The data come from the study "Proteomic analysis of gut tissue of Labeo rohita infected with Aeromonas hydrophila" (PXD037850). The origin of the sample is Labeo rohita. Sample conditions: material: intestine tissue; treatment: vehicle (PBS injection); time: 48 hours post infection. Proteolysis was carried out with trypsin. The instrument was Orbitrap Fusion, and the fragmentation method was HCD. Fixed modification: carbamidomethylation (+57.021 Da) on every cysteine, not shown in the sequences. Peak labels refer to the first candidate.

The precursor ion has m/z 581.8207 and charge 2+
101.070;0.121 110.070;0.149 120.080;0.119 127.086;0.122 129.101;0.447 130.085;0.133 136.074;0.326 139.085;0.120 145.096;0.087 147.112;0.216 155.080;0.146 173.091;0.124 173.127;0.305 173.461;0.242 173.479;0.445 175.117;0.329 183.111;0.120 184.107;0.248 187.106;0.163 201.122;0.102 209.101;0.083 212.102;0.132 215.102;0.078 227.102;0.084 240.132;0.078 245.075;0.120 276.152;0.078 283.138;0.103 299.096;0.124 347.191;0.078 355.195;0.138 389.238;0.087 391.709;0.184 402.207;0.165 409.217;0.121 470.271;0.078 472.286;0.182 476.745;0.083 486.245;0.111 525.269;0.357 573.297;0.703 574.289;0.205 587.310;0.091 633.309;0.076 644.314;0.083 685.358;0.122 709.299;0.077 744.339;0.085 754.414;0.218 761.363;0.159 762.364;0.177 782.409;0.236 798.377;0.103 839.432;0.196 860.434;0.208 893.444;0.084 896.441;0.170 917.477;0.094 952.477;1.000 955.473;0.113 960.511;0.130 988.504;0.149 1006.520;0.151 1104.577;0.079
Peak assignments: 175.117 y1 +R, 409.217 y3 +YA, 893.444 y8, 1006.520 y9 +I, 754.414 b7, 917.477 b8 +Y, 988.504 b9 +A, 486.245 b9-NH3(2+), 573.297 precursor-NH3(2+), 136.074 imm. Y
Assignment: RIGNAIEYAR
Probability: 0.99
Modifications: none
Calculated mass: 1161.6255 Da
Cleavages seen: 5 of 9
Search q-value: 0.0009
From protein: Collagen alpha-6(VI) chain-like protein (ROHU_035255, A0A498LQS3)
Location: 473-482